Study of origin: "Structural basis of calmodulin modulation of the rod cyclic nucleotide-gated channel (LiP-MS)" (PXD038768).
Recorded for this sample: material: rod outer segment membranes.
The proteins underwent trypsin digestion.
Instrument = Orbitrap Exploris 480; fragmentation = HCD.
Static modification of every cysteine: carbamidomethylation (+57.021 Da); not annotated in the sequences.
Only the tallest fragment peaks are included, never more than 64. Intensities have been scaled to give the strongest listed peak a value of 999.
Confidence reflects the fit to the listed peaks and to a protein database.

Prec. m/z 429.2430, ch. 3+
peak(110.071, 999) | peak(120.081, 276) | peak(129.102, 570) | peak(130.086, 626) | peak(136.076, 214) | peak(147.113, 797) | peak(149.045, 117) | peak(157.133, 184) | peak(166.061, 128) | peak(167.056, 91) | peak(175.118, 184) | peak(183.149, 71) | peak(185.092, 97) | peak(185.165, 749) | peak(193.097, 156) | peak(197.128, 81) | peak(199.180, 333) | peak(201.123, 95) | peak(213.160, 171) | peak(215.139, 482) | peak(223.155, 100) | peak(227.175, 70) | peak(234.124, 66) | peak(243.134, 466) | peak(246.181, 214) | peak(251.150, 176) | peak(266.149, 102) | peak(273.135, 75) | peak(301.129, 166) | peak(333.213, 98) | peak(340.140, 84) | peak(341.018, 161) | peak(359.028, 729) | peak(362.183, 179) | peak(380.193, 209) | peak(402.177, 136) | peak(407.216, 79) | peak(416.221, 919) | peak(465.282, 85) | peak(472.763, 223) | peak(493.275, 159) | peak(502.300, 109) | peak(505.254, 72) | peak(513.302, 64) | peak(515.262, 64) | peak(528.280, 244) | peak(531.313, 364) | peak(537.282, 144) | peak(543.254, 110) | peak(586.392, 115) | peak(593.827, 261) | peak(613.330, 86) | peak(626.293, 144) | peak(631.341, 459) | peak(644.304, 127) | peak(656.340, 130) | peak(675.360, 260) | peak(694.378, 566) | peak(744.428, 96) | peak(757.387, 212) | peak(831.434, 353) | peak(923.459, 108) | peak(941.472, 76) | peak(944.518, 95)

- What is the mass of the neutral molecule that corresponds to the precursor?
  It is 1284.707 Da, since (m/z − 1.00728) × 3 gives that value.

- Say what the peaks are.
  y(1) at 147.113 | y(2) at 246.181 | y(3) at 333.213 | y(5) at 531.313 | y(6) at 694.378 | y(7) at 831.434 | y(7)^2 at 416.221 | y(8) at 944.518 | y(8)^2 at 472.763 | y(9)^2 at 537.282 | y(10)^2 at 593.827 | b(2) at 213.160 | y(1)-H2O at 129.102 | y(1)-NH3 at 130.086 | y(5)-H2O at 513.302 | y(7)-H2O^2 at 407.216 | y(9)-H2O^2 at 528.280 | a(2) at 185.165 | internal PS at 185.092 | internal LE-CO at 215.139 | internal IH-CO at 223.155 | internal LE at 243.134 | internal IH at 251.150 | internal HY-CO at 273.135 | internal HY at 301.129 | internal EIH-H2O at 362.183 | internal EIH at 380.193 | internal HYT at 402.177 | internal LEIH at 493.275 | internal IHYT at 515.262 | internal EIHY at 543.254 | immonium H at 110.071 | immonium Y at 136.076

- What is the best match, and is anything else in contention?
  VLEIHYTPSVK
Certainty: 99%
Competing matches: none close

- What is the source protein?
  Cell adhesion molecule 2 (CADM2, F1MEW6), residues 222 to 232.

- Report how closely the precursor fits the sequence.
  m/z (calc) = 429.2432; error = -0.5 ppm.

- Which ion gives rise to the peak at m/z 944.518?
  Assignment for m/z 944.518: y(8), i.e. the last 8 residues (IHYTPSVK), charge 1+.